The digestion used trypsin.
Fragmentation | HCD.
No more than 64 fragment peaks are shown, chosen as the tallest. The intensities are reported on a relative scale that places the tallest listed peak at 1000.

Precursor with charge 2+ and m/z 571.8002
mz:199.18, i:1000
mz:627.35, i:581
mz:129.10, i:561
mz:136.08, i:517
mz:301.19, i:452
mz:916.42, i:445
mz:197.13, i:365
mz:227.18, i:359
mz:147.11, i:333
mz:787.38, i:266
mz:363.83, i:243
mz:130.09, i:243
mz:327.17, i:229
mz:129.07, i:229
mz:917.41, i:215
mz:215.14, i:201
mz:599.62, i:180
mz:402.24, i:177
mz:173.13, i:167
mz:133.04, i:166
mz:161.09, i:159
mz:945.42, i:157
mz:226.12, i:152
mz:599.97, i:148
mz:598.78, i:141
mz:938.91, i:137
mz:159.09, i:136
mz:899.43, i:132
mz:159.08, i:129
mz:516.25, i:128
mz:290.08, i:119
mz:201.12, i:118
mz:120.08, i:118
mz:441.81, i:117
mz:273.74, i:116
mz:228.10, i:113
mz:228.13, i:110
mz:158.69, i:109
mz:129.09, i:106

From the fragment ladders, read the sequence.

The precursor at m/z 571.8002, charge 2+, has a neutral mass of 1141.586 Da.

y ladder as read from the C-terminus, with water plus a proton (19.018) as the base:
y1 147.11: +128.09 = K
y3 301.19: +154.08 = a gap that fits G + P (order open)
y4 402.24: +101.05 = T
y6 627.35: +225.11 = a gap that fits P + Q (order open)
y7 787.38: +160.03 = C(+57.02)
y8 916.42: +129.04 = E
From the last y ion up to MH+: 226.17 = maybe L/I + L/I

For the b series, read from the N-terminus and start from a proton (1.007):
b2 227.18: +226.17 = maybe L/I + L/I
b4 516.25: +289.07 = a gap that fits C(+57.02) + E (order open)

That gives <226.17>EC[Carbamidomethyl]<225.11>T<154.08>K; these steps do not settle the rest.

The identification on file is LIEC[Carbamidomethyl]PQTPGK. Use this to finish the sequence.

LI accounts for the 226.17 gap (calc. 226.168).
PQ accounts for the 225.11 gap (calc. 225.111).
PG accounts for the 154.08 gap (calc. 154.074).
Total: 1141.580 Da calculated, 1141.586 Da from the precursor.

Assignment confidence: very strong
Peak identities:
ion	m/z
y1-H2O	129.10
y1-NH3	130.09
imm(C(cam))	133.04
y1	147.11
a2	199.18
int(PQ)	226.12
b2	227.18
int(EC[Carbamidomethyl])	290.08
y3	301.19
int(PQT)	327.17
y4	402.24
b4	516.25
y6	627.35
y7	787.38
y8	916.42